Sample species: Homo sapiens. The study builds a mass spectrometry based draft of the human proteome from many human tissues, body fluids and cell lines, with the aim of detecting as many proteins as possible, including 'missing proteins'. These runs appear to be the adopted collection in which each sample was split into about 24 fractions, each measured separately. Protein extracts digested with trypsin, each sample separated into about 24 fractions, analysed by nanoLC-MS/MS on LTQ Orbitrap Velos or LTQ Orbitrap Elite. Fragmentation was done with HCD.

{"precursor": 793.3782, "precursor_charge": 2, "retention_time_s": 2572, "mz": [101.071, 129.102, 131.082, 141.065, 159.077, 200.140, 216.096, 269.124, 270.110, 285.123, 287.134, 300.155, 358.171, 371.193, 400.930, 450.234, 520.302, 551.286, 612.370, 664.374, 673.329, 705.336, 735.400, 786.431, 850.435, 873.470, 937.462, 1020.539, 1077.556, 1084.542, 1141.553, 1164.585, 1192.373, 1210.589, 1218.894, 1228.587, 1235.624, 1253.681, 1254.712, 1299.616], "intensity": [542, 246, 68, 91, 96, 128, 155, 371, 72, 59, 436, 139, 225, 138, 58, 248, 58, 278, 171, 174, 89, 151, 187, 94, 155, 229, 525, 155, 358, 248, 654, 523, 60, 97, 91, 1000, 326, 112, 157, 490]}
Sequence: ASQASGFSDALTGM[Oxidation]VK
Match confidence: secure, 99%
Precursor mass error: -2.2 ppm; Bonds covered: 11 of 15; Source protein: Collagen alpha-1(XIV) chain (COL14A1, Q05707); Position in protein: 901-916; Precursor neutral mass: 1584.742 Da; Residues whose order the peaks leave open: A1-S2, G13-K16
Annotation:
450.234 y4
551.286 y5
664.374 y6
735.400 y7
850.435 y8
937.462 y9
1084.542 y10
1141.553 y11
1228.587 y12
1299.616 y13
159.077 b2
287.134 b3
358.171 b4
129.102 y1-H2O
786.431 y8-CH4SO
873.470 y9-CH4SO
1020.539 y10-CH4SO
1077.556 y11-CH4SO
1164.585 y12-CH4SO
1210.589 y12-H2O
1235.624 y13-CH4SO
705.336 y14-H2O(2+)
141.065 b2-H2O
269.124 b3-H2O
270.110 b3-NH3
131.082 a2
216.096 int. SQ
300.155 int. DAL
101.071 immonium Q